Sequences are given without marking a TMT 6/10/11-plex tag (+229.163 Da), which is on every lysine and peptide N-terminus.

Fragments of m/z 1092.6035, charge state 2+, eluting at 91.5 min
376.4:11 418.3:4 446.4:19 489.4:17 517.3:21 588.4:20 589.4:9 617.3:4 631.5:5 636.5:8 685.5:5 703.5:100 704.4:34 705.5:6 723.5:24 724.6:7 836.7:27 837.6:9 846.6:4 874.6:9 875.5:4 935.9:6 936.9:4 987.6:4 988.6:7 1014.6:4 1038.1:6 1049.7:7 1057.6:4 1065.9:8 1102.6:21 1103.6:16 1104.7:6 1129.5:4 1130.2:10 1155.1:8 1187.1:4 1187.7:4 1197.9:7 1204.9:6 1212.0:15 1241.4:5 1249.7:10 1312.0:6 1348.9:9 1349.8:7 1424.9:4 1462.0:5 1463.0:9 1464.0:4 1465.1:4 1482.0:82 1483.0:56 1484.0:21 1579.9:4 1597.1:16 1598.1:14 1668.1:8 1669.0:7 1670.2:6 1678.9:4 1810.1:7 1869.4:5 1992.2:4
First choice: SEAAN[Deamidated]GNLDFVLSFLK
Certainty: 99%
Alternatives: none in contention
Calculated monoisotopic mass: 2183.1880 Da
Explained intensity: 78%
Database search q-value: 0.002
Protein match: Leucine-rich PPR motif-containing protein, mitochondrial (LRPPRC, P42704)
Location: 514-529
Measured neutral mass: 2183.192 Da
Fragment assignments: {"y1": 376.4, "a2": 418.3, "b2": 446.4, "a3 or y2": 489.4, "b3": 517.3, "b4": 588.4, "b4 13C": 589.4, "y3": 636.5, "b5-H2O": 685.5, "b5": 703.5, "b5 13C": 704.4, "y4": 723.5, "y4 13C": 724.6, "y5": 836.7, "y5 13C": 837.6, "a7": 846.6, "b7": 874.6, "b7 13C": 875.5, "y6": 935.9, "y6 13C": 936.9, "b8": 987.6, "b9": 1102.6, "b9 13C": 1103.6, "y8": 1197.9, "b10": 1249.7, "b11": 1348.9, "b11 13C": 1349.8, "y10": 1424.9, "b12": 1462.0, "y11": 1482.0, "y11 13C": 1483.0, "y12-NH3": 1579.9, "y12": 1597.1, "y12 13C": 1598.1, "y13": 1668.1, "y13 13C": 1669.0, "b14-NH3": 1678.9}

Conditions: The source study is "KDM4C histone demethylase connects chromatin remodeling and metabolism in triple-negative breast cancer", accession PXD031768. Species sampled: Homo sapiens. The digest was prepared with trypsin. Tandem mass spectra were obtained on LTQ Orbitrap Velos by means of CID fragmentation. Fragment m/z values are accurate only to about 0.5.